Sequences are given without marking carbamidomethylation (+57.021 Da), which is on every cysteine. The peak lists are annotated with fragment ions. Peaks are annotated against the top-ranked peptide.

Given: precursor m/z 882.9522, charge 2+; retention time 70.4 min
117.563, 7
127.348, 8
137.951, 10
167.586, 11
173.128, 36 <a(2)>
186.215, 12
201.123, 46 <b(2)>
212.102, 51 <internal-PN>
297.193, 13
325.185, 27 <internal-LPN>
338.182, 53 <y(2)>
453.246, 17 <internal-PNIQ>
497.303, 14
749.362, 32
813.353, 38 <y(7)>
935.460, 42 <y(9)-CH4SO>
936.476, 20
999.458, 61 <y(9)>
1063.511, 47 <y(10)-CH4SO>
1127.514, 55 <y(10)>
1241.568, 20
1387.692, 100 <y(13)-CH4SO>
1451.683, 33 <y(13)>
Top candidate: TVLPNIQSVGVM(+15.99)GDYR 90%
Chemical formula: C76H125N21O25S
Monoisotopic mass: 1763.8876 Da
Error: +1.3 ppm
Share of listed intensity explained: 80%
Backbone bonds with an ion: 6 of 15
Organism: Staphylococcus aureus
Order not fixed by the main ion series: T1-V2, P4-I6, S8-V9, G10-D14, Y15-R16

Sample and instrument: Organism(s): Staphylococcus aureus. Proteolytic enzyme: trypsin. Spectra were acquired on Orbitrap Fusion Lumos.